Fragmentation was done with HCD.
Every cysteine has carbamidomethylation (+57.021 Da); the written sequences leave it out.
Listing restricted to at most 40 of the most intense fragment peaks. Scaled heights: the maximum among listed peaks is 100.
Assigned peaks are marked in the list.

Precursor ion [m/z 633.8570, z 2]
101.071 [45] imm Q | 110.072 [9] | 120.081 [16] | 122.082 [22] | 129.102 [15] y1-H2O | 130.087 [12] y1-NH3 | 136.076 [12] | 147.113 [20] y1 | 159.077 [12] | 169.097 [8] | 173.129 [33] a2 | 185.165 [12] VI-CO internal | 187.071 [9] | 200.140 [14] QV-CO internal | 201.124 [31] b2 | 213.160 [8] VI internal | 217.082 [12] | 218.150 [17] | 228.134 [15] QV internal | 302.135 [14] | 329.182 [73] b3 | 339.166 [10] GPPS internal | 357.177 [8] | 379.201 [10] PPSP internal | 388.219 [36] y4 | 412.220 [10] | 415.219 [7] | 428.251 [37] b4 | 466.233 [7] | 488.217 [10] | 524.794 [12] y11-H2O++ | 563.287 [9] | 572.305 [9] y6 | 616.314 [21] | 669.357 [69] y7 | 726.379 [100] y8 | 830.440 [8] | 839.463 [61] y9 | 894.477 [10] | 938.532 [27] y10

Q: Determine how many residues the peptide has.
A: It contains 13 residues.

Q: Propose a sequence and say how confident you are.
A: SLQVIGPPSPGSK [99%]

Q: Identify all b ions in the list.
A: b2, b3 and b4.

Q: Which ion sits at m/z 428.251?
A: m/z 428.251 corresponds to b4, i.e. the first 4 residues (SLQV), charge 1+.